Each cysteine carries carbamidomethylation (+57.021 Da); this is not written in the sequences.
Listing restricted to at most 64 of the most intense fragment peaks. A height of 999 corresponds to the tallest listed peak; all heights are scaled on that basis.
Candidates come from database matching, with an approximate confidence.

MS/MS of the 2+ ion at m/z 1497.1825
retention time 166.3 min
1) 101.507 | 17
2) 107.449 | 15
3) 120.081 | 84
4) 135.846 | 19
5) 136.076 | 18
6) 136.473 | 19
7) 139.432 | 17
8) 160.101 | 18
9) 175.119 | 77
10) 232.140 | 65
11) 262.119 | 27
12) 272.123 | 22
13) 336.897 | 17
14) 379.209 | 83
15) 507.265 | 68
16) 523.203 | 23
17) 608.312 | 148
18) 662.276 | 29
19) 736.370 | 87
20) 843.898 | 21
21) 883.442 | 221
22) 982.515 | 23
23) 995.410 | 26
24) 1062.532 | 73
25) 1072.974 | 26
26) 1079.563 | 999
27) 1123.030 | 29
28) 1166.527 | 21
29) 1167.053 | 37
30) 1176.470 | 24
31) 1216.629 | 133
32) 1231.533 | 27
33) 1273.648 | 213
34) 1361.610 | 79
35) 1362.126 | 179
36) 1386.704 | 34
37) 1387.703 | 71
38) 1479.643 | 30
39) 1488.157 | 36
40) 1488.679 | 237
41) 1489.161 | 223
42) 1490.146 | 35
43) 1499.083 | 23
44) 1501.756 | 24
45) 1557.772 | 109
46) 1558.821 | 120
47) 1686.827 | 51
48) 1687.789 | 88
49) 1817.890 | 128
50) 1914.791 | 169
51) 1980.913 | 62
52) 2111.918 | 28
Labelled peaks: y1 +R 175.119; y2 +G 232.140; y3 +F 379.209; y4 +Q 507.265; y5 +T 608.312; y6 +Q 736.370; y7 +F 883.442; y8 +V 982.515; y9 +P 1079.563; y10 +H 1216.629; y11 +G 1273.648; y12 +L 1386.704; y14 +GN 1557.772; y15 +E 1686.827; y16 +M 1817.890; y17 +Y 1980.913; y19²⁺ +TY 1123.030; y20²⁺ +S 1166.527; y23²⁺ +FNE 1361.610; b3 +VGD 272.123; b6 +FNE 662.276; b10 1176.470; b17 1914.791; y9-NH3 1062.532; b9-H2O 995.410; precursor-H2O²⁺ 1488.157; precursor-NH3²⁺ 1488.679; internal FN 262.119; imm(F) 120.081; imm(Y) 136.076
Putative peptide: VGDFNESTYYMEGNLGHPVFQTQFGR
Reliability: 99%
Not ruled out: none found
Formula: C134H189N35O42S
Share of listed intensity explained: 76%
Backbone bonds with an ion: 19 of 25
From protein: Beta-ureidopropionase (UPB1, Q9UBR1)
Observed mass: 2992.350 Da

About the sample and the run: Source organism: Homo sapiens. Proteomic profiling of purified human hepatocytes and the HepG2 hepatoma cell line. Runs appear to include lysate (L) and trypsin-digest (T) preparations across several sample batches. Proteolytic enzyme: trypsin. Fragmented using HCD.